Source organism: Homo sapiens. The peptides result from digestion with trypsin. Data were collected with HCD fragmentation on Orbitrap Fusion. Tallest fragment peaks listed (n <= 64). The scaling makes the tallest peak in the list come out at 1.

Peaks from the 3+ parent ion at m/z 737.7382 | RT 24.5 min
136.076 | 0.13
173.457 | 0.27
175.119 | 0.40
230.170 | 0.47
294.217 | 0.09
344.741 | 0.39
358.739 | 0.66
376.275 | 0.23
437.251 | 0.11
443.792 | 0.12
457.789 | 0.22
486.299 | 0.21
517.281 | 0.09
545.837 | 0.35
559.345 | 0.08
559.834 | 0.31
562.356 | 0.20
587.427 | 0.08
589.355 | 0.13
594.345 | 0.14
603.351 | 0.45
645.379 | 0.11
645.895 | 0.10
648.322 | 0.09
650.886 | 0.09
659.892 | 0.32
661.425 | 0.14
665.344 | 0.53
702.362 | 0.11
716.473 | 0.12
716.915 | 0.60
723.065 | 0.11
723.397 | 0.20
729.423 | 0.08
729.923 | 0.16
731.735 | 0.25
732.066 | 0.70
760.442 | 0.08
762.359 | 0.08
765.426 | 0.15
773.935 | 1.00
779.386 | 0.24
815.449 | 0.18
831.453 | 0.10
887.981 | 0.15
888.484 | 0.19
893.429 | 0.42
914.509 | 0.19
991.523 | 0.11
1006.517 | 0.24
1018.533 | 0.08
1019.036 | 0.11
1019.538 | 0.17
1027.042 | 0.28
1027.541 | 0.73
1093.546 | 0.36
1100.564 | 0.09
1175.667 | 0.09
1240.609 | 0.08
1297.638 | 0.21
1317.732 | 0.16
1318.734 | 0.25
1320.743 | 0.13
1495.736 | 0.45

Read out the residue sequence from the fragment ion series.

A precursor at m/z 737.7382 with charge 3+ means a neutral mass of 2210.193 Da.

y ions: C-terminus first, starting mass water plus a proton (19.018):
y1 175.119: +156.101 = R
y3 437.251: +262.132 = tentatively V + Y, order unknown
y5 665.344: +228.093 = tentatively D + L/I, or E + V, or M + P, or N + N, order unknown
y6 779.386: +114.042 = N
y7 893.429: +114.043 = N
y8 1006.517: +113.088 = L/I
y9 1093.546: +87.029 = S
y10 1240.609: +147.063 = F
y11 1297.638: +57.029 = G
y13 1495.736: +198.098 = tentatively P + T, order unknown
Difference between MH+ and the last y ion: 715.46 = tentatively E + K(+229.16), after taking off the terminal +229.16, order unknown

We read the b series from the N-terminus, starting from a proton (1.007):
b1 587.427: +586.420 = K(+229.16) with the terminal +229.16
b2 716.473: +129.046 = E

Result: [TMT6plex]-K[TMT6plex]E{198.098}GFSLNN{228.093}{262.132}R, incomplete where a mass is shown. Each L may be isoleucine.

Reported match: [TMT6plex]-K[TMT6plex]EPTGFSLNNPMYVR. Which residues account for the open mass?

Gap 198.098 -> PT (198.100)
Gap 228.093 -> PM (228.093)
Gap 262.132 -> YV (262.132)
Whole peptide: calculated 2210.192 Da, measured 2210.193.

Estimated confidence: very strong, 99%
Assigned peaks: {"136.076": "imm Y", "175.119": "y1", "230.170": "tag ion", "294.217": "b1^2+", "358.739": "b2^2+", "437.251": "y3", "457.789": "b4^2+", "486.299": "b5^2+", "559.834": "b6^2+", "587.427": "b1", "594.345": "b7-18^2+", "603.351": "b7^2+", "648.322": "y5-17", "650.886": "b8-18^2+", "659.892": "b8^2+", "665.344": "y5", "716.473": "b2", "716.915": "b9^2+", "731.735": "parent-18^3+", "732.066": "parent-17^3+", "762.359": "y6-17", "765.426": "b10-17^2+", "773.935": "b10^2+", "779.386": "y6", "887.981": "b12^2+", "888.484": "b12^2+ M+1", "893.429": "y7", "1006.517": "y8", "1093.546": "y9", "1240.609": "y10", "1297.638": "y11", "1495.736": "y13"}
Probable co-eluting peptide: [TMT6plex]-ASENAIVWK[TMT6plex], charge 2, m/z 738.44; its peaks: y1 376.275, b3 517.281, y2 562.356, y3 661.425, b5 702.362, b6 815.449, b7 914.509, y8 1175.667